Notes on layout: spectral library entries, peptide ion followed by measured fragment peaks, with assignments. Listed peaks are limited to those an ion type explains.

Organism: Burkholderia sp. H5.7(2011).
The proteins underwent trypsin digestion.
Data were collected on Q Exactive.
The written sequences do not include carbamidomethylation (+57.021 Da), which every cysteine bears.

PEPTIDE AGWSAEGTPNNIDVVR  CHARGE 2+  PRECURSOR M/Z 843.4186
picco 926.504: 100 (y8); picco 159.091: 53 (imm W); picco 1084.574: 51 (y10); picco 1213.621: 30 (y11); picco 1284.654: 18 (y12)
picco 1371.687: 17 (y13); picco 373.256: 15 (y3); picco 1027.554: 14 (y9); picco 175.119: 13 (y1); picco 488.282: 12 (y4)
picco 402.175: 10 (b4); picco 315.143: 8 (b3); picco 455.200: 7 (b5-H2O); picco 1195.591: 7 (y11-H2O); picco 1066.552: 7 (y10-H2O)
picco 384.165: 7 (b4-H2O); picco 473.213: 6 (b5); picco 909.478: 6 (y8-NH3); picco 244.107: 6 (internal-GW); picco 742.310: 5 (b8-H2O)
picco 445.219: 5 (a5); picco 829.451: 5 (y7); picco 274.187: 5 (y2); picco 159.077: 5 (internal-SA); picco 463.756: 4 (y8^2)
picco 602.252: 4 (b6); picco 1354.660: 3 (y13-NH3); picco 760.322: 2 (b8); picco 212.104: 2 (internal-PN); picco 601.370: 2 (y5)
picco 584.243: 2 (b6-H2O); picco 1266.629: 2 (y12-H2O); picco 641.262: 2 (b7-H2O); picco 201.088: 2 (internal-AE); picco 715.410: 1 (y6)
picco 474.202: 1 (internal-WSAE)
Confidence: 0.99

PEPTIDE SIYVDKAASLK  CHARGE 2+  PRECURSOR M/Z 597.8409
picco 173.128: 100 (a2); picco 497.781: 56 (y9^2); picco 136.076: 50 (imm Y); picco 994.555: 49 (y9); picco 732.430: 36 (y7)
picco 201.123: 33 (b2); picco 831.491: 31 (y8); picco 86.097: 30 (imm L/I); picco 129.102: 23 (y1-H2O); picco 147.112: 21 (y1)
picco 84.081: 18 (imm K-NH3); picco 364.187: 18 (b3); picco 235.144: 15 (internal-YV-CO); picco 130.086: 12 (y1-NH3); picco 617.400: 12 (y6)
picco 489.303: 10 (y5); picco 848.446: 7 (b8); picco 418.265: 7 (y4); picco 976.539: 5 (y9-H2O); picco 416.250: 4 (y8^2)
picco 347.228: 3 (y3); picco 260.196: 3 (y2); picco 554.321: 2 (y10^2); picco 263.138: 2 (internal-YV); picco 378.167: 2 (internal-YVD)
picco 813.482: 2 (y8-H2O); picco 471.289: 2 (y5-H2O); picco 366.716: 2 (y7^2); picco 917.470: 2 (b9-H2O)
Confidence: 0.99

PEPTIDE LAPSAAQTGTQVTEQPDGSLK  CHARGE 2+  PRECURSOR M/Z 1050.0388
picco 616.331: 100 (y6); picco 327.167: 29 (internal-APSA); picco 404.250: 27 (y4); picco 238.119: 25 (internal-APS-H2O); picco 455.225: 22 (internal-PSAAQ)
picco 256.130: 22 (internal-APS); picco 974.480: 21 (y9); picco 727.366: 17 (y7-NH3); picco 519.277: 13 (y5); picco 598.320: 12 (y6-H2O)
picco 744.384: 10 (y7); picco 440.254: 10 (b5); picco 1359.664: 9 (y13); picco 422.242: 8 (b5-H2O); picco 1073.545: 8 (y10)
picco 347.229: 8 (y3); picco 511.285: 7 (b6); picco 556.271: 7 (internal-PSAAQT); picco 147.113: 6 (y1); picco 740.386: 6 (b8)
picco 726.374: 6 (y7-H2O); picco 1342.654: 6 (y13-NH3); picco 1460.711: 6 (y14); picco 873.425: 6 (y8); picco 949.468: 5 (y19-NH3^2)
picco 185.129: 5 (b2)
Confidence: 0.99